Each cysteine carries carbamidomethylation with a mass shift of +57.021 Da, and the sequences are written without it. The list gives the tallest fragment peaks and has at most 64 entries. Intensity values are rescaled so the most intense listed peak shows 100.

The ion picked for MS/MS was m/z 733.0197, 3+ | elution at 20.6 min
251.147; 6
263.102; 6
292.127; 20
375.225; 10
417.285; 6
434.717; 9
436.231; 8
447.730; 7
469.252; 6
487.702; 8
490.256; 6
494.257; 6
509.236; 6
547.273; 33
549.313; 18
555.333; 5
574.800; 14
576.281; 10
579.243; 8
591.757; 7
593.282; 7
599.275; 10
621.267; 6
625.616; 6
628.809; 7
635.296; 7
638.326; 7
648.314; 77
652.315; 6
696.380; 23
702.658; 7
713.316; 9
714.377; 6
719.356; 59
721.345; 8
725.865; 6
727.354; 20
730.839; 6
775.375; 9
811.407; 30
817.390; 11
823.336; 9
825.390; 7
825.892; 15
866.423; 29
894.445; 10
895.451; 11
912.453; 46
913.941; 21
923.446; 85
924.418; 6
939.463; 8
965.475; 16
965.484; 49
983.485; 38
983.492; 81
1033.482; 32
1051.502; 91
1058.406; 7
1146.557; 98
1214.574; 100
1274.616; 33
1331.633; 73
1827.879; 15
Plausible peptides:
- NHIALFDTAYQGFATGDLDK (0.99)
Calculated mass: 2196.0487 Da
Precursor mass error: -5.2 ppm
Explained intensity: 78%
Backbone bonds with an ion: 13 of 19
Protein match: Aspartate aminotransferase, cytoplasmic (AAT2, P23542)
Organism: Saccharomyces cerevisiae
Precursor neutral mass: 2196.037 Da
Order not fixed by the main ion series: N1-A4, G16-D17, L18-K20
Fragment matches:
y3+ 375.225
y5+ 547.273
y6+ 648.314
y7+ 719.356
y8+ 866.423
y9+ 923.446
y10+ 1051.502
y11+ 1214.574
b4+ 436.231
b5+ 549.313
b6+ 696.380
b7+ 811.407
b8+ 912.453
b9+ 983.492
b10+ 1146.557
b11+ 1274.616
b12+ 1331.633
b14++ 775.375
b15++ 825.892
y10-H2O+ 1033.482
y11-NH3++ 599.275
b8-H2O+ 894.445
b8-H2O++ 447.730
b9-H2O+ 965.484
b11-H2O++ 628.809
b15-NH3++ 817.390
p-NH3+++ 727.354
internal-FD 263.102
internal-YQ 292.127
b8-H2O+ isotope 895.451

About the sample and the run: Origin (species): Saccharomyces cerevisiae. Recorded for this sample: strain: BY4741; material: isolated vacuoles; genotype: vps35 deletion; time: stationary phase. Peptides were generated by digestion with trypsin. Measured on timsTOF Pro.